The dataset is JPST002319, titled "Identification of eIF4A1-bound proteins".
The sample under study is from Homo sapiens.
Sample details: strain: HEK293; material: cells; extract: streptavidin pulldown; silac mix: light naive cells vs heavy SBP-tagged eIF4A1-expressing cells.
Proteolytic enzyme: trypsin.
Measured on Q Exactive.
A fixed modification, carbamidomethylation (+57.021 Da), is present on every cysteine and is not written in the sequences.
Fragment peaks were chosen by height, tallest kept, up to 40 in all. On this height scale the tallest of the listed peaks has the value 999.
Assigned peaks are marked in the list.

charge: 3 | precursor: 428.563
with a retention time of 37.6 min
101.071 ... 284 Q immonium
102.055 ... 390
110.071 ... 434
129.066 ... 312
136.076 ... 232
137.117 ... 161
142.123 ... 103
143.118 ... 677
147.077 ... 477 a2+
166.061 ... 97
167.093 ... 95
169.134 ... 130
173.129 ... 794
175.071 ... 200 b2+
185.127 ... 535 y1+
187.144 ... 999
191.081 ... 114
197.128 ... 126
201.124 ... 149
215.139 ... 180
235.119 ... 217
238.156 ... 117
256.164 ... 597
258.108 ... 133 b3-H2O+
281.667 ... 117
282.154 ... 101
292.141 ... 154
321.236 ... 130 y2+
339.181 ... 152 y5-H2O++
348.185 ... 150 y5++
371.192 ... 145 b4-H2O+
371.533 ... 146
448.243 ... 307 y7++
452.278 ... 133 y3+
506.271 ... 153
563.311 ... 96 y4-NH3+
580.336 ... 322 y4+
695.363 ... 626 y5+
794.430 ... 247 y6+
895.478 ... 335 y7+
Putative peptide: SSTITVDQMK(+8.01)R(+10.01) [high, 99%]
Elemental formula: C39[13C]12H92N10[15N]6O19S | Calculated mass: 1282.6670 Da | Bonds covered: 8 of 10